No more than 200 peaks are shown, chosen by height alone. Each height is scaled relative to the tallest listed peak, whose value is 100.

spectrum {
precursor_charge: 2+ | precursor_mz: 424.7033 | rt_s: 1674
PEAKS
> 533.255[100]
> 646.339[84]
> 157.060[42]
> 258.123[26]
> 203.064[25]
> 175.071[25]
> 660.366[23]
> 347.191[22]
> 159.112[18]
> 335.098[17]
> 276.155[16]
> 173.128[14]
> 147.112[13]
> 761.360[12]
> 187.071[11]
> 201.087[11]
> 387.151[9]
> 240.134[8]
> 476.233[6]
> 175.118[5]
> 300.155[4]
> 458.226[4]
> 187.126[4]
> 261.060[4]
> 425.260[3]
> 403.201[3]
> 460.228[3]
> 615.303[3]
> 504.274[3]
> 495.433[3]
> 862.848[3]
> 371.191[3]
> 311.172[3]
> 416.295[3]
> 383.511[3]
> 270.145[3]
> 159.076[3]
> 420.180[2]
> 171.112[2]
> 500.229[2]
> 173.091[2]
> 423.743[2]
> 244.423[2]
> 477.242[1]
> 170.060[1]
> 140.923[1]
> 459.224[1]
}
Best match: SDLGEAEK
Match probability: 99%
Chemical formula: C34H57N9O16; Precursor error: -0.3 ppm; Share of listed intensity explained: 68%; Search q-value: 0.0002; Observed mass: 847.392 Da; Order not fixed by the main ion series: none
Annotated peaks: 147.112 = y1 | 276.155 = y2 | 347.191 = y3 | 476.233 = y4 | 533.255 = y5 | 646.339 = y6 | 761.360 = y7 | 203.064 = b2 | 458.226 = y4-H2O | 258.123 = y5-H2O(2+) | 175.071 = a2 | 159.076 = int GE-CO | 171.112 = int LG | 173.091 = int EA-CO | 187.071 = int GE | 201.087 = int EA | 300.155 = int LGE | 371.191 = int LGEA | 387.151 = int GEAE

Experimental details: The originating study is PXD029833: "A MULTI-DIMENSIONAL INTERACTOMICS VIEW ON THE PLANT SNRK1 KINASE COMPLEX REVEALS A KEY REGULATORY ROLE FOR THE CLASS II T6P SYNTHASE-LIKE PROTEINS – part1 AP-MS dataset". Taxon: Arabidopsis thaliana. The proteins had been digested by trypsin.